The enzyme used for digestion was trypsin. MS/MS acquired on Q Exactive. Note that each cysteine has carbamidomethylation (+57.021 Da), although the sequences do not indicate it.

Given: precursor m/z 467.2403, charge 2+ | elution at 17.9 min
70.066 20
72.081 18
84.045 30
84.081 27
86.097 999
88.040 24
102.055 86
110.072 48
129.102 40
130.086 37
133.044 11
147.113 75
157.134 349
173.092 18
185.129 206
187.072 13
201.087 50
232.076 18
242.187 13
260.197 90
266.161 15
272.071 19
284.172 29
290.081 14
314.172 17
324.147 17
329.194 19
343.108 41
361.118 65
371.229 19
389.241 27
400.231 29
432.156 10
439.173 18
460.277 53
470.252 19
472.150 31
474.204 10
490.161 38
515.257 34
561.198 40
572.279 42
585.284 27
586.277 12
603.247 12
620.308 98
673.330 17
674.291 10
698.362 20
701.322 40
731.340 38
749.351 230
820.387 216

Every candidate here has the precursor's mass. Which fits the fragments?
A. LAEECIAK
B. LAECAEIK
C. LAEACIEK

The answer is LAECAEIK, option B.

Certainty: very high
Assignments: 84.045 is immonium E-H2O | 84.081 is immonium K-NH3 | 86.097 is immonium L/I | 102.055 is immonium E | 129.102 is y1-H2O | 130.086 is y1-NH3 | 133.044 is immonium C(cam) | 147.113 is y1 | 157.134 is a2 | 173.092 is int. AE-CO | 185.129 is b2 | 201.087 is int. AE | 232.076 is int. CA | 242.187 is y2-H2O | 260.197 is y2 | 272.071 is int. EC-H2O | 290.081 is int. EC | 314.172 is b3 | 343.108 is int. AEC-H2O | 361.118 is int. AEC | 371.229 is y3-H2O | 389.241 is y3 | 432.156 is int. AECA | 460.277 is y4 | 474.204 is b4 | 490.161 is int. ECAE | 620.308 is y5 | 731.340 is y6-H2O | 749.351 is y6 | 820.387 is y7